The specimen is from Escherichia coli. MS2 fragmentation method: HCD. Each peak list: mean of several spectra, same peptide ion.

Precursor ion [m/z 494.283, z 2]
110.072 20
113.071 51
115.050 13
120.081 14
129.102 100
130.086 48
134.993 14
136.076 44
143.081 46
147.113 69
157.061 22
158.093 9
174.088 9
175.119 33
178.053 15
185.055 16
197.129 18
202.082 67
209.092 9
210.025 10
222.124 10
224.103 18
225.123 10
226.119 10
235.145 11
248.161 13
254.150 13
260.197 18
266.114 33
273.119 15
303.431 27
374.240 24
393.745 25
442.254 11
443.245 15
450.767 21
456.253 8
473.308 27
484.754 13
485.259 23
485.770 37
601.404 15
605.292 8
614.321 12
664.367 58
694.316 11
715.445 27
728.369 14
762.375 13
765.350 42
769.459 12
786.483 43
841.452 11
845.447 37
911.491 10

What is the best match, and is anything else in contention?
SNANKVNLK (0.99)

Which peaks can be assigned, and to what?
y1-H2O = 129.102; y1 = 147.113; b2 = 202.082; y1-NH3 = 130.086; y7 = 786.483; precursor-NH3++ = 485.770; y6 = 715.445; y4 = 473.308; y7++ = 393.745; y3 = 374.240; y8++ = 450.767; y2 = 260.197; b2-NH3 = 185.055; b3 = 273.119; y5 = 601.404; b7 = 728.369; b6 = 614.321; y7-NH3 = 769.459; b8 = 841.452; y8-NH3++ = 442.254; a2 = 174.088; int NKVN = 456.253

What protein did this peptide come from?
TraT complement resistance protein (traT, P13979), residues 216 to 224.

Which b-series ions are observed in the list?
b2, b3, b6, b7 and b8.